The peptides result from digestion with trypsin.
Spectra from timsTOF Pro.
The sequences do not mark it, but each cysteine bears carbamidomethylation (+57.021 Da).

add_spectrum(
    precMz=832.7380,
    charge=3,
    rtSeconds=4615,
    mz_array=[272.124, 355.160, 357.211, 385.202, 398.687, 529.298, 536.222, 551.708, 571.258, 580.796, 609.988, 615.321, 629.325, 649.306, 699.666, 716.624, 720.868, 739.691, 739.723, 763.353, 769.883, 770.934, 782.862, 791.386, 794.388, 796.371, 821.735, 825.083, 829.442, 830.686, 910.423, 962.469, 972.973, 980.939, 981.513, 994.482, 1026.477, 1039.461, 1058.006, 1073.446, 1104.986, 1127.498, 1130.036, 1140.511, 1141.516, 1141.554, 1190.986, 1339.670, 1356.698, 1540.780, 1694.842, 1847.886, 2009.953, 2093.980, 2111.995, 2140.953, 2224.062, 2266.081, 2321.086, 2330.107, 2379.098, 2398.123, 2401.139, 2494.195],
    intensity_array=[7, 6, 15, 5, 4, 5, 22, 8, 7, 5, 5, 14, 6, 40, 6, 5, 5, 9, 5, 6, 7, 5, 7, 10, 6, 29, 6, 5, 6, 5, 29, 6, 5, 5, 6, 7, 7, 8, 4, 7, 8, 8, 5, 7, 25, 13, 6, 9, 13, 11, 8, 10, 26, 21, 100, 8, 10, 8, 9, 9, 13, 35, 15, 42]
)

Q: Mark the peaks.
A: y5 536.222, y6 +L 649.306, y7 +F 796.371, y7^2+ 398.687, y8 +N 910.423, y9 +E 1039.461, y10 +T 1140.511, y14^2+ 791.386, y15 +L 1694.842, y17^2+ +DN 962.469, y19 +TS 2111.995, y21^2+ +GI 1141.554, b3 +VDG 272.124, b4 +I 385.202, b12^2+ 629.325, b13 +V 1356.698, b17 1847.886, y14-NH3^2+ 782.862, y19-H2O 2093.980, y22-H2O 2379.098, b13-NH3 1339.670, b14-NH3^2+ 720.868, a4 357.211

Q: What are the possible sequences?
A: VDGITSDNLKDVVTENFLCSGGR
Posterior probability: 99%

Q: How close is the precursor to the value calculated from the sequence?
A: Error in ppm: -1.6 (calculated m/z 832.7393).

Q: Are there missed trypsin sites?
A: Missed cleavage count: 1; located after K10.

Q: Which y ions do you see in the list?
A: y5, y6, y7, y8, y9, y10, y14, y15, y17, y19 and y21.